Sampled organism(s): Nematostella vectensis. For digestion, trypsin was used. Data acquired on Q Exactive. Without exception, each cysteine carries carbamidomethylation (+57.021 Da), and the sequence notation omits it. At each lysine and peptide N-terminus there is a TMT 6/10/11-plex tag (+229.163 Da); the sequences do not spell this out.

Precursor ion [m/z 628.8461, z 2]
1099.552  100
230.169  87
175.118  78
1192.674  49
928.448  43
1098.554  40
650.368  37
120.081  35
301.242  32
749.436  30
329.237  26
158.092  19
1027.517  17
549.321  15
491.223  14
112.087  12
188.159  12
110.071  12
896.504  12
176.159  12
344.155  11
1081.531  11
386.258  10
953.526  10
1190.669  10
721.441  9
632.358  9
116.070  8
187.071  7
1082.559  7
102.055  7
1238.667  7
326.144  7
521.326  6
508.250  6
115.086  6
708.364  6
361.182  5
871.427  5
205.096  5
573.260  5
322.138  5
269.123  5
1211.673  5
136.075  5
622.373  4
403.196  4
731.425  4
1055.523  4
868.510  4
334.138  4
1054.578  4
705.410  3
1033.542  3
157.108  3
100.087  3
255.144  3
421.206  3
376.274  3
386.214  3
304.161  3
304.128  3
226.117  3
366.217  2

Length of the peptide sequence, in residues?
Residue count: 9.

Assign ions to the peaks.
102.06,immonium E
112.09,immonium R-NH3
120.08,immonium F
136.08,immonium Y
157.11,y1-H2O
158.09,y1-NH3
175.12,y1
187.07,internal GE
205.10,internal FG
230.17,cleaved tag
301.24,a1
304.13,internal GYT-H2O
304.16,y2
322.14,internal GYT
329.24,b1
334.14,internal FGE
344.16,y3-NH3
361.18,y3
386.26,b2
421.21,internal GYTV
491.22,y4-NH3
508.25,y4
521.33,a3
549.32,b3
622.37,a4
632.36,b4-H2O
650.37,b4
708.36,y6
721.44,a5
731.43,b5-H2O
749.44,b5
868.51,a6
871.43,y7
896.50,b6
928.45,y8
953.53,b7
1054.58,a8
1082.56,b8

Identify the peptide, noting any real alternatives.
VGYTVFGER (prob. 99%)